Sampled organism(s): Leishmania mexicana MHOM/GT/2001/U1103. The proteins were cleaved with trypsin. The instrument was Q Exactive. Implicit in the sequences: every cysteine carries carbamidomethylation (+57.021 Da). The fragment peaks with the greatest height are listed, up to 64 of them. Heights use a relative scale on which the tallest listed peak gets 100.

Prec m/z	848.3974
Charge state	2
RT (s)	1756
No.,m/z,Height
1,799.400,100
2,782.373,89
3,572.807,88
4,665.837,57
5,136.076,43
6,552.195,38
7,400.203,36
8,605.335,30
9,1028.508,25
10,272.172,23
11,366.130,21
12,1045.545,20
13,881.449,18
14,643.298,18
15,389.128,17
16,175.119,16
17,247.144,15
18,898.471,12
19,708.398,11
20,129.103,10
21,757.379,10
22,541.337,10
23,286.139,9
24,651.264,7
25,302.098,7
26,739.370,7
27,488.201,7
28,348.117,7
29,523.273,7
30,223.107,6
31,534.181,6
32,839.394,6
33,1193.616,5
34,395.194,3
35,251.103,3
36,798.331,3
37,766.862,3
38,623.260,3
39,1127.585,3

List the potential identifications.
* YSDADVFVPCGGRPR, 0.99

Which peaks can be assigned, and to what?
175.12 y1, 272.17 y2, 799.40 y7, 400.20 y7(2+), 898.47 y8, 1045.55 y9, 523.27 y9(2+), 572.81 y10(2+), 665.84 y12(2+), 766.86 y14(2+), 251.10 b2, 366.13 b3, 552.20 b5, 651.26 b6, 798.33 b7, 782.37 y7-NH3, 881.45 y8-NH3, 1028.51 y9-NH3, 1127.59 y10-NH3, 348.12 b3-H2O, 534.18 b5-H2O, 223.11 a2, 839.39 p-H2O(2+), 247.14 int(VF), 286.14 int(ADV), 302.10 int(DAD), 389.13 int(SDAD), 136.08 immonium Y

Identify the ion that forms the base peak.
The signal at m/z 799.400 corresponds to y7, namely the last 7 residues (PCGGRPR), charge 1+.

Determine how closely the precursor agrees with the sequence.
Calculated m/z 848.3990 implies an error of -1.9 ppm.